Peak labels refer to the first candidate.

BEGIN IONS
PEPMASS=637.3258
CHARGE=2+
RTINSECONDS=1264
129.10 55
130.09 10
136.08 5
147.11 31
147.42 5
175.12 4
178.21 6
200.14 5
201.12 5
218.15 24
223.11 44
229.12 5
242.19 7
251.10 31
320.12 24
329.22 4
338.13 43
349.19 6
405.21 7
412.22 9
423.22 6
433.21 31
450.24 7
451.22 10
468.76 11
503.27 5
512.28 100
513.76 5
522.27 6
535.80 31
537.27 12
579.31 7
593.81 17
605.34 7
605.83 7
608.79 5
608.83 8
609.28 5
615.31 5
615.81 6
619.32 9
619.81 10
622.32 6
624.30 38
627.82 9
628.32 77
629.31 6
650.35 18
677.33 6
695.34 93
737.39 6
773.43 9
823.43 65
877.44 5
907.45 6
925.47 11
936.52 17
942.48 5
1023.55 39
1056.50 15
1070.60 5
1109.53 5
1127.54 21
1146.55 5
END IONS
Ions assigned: 147.11 y1, 218.15 y2, 349.19 y3, 450.24 y4, 537.27 y5, 624.30 y6, 695.34 y7, 823.43 y8, 412.22 y8++, 936.52 y9, 468.76 y9++, 1023.55 y10, 512.28 y10++, 593.81 y11++, 251.10 b2, 338.13 b3, 451.22 b4, 579.31 b5, 650.35 b6, 737.39 b7, 925.47 b9, 1056.50 b10, 1127.54 b11, 129.10 y1-H2O, 130.09 y1-NH3, 200.14 y2-H2O, 201.12 y2-NH3, 677.33 y7-H2O, 503.27 y10-H2O++, 320.12 b3-H2O, 433.21 b4-H2O, 907.45 b9-H2O, 1109.53 b11-H2O, 223.11 a2, 423.22 a4, 628.32 p-H2O++, 242.19 int LK, 329.22 int SLK, 136.08 imm. Y
Proposed sequence: SYSLKASSTMAK
Match probability: 0.99
Mods: none
Molecular formula: C54H92N14O19S
Calculated monoisotopic mass: 1272.6384 Da
Error: -1.1 ppm
Share of listed intensity explained: 84%
Stretches of unproven order: none

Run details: Conditions of this sample: run type: standard. Fragment ions were generated by HCD. Source: synthetic peptides.